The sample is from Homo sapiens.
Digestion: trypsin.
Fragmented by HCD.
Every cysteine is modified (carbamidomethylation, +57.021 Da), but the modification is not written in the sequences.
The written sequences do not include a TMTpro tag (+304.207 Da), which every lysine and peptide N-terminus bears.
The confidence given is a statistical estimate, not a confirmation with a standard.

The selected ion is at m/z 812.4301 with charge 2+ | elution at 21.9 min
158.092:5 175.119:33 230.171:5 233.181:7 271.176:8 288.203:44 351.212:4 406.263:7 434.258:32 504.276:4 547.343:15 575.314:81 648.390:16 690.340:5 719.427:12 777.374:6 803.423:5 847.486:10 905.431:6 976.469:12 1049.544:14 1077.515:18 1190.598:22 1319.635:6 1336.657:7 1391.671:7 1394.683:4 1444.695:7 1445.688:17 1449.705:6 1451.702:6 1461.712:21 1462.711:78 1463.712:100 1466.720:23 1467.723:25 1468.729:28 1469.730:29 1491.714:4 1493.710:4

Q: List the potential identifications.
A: EITAQSDASEIR (prob. 99%)

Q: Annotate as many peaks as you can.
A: 575.314 is y5+, 288.203 is y2+, 175.119 is y1+, 434.258 is b1+, 1190.598 is y11+, 1077.515 is y10+, 648.390 is b3+, 547.343 is b2+, 1049.544 is b7+, 976.469 is y9+, 719.427 is b4+, 847.486 is b5+, 271.176 is y2-NH3+, 1336.657 is b10+, 406.263 is a1+, 777.374 is y7+, 905.431 is y8+, 1319.635 is b10-NH3+, 158.092 is y1-NH3+, 803.423 is parent-H2O++, 690.340 is y6+, 504.276 is y4+

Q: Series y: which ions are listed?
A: y1, y2, y4, y5, y6, y7, y8, y9, y10 and y11.